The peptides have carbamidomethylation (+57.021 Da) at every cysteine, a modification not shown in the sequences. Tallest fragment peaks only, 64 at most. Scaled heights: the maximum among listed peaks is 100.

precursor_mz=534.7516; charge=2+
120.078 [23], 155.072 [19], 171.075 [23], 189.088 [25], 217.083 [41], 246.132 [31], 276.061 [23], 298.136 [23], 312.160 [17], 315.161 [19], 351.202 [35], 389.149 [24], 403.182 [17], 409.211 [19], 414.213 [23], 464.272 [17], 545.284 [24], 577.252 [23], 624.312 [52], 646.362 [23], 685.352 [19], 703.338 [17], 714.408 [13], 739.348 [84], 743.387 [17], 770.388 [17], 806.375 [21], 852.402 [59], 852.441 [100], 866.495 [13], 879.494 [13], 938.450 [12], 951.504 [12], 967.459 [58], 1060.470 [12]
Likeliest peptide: TDLDCIFGK
Confidence: 0.99
Elemental formula: C46H73N11O16S
Mass error: -6.6 ppm
Bond coverage: 5 of 8
From protein: PIN2/TERF1-interacting telomerase inhibitor 1 (PINX1, Q96BK5)
Position in protein: 141-149
Protein's organism: Homo sapiens
Stretches of unproven order: C5-I6, F7-K9
Fragment annotation:
y7: 852.441
y6: 739.348
y8: 967.459
y5: 624.312
b2: 217.083
y3: 351.202
a2: 189.088
internal LDC: 389.149
imm F: 120.078
b3-H2O: 312.160

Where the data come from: The sample material stems from Homo sapiens. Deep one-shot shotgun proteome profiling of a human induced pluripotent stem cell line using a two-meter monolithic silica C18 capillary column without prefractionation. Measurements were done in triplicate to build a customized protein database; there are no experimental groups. Recorded for this sample: strain: induced pluripotent stem cell line 606A1, passage 46; material: cell lysate. The peptides come from proteins digested with trypsin. The instrument was TripleTOF 5600.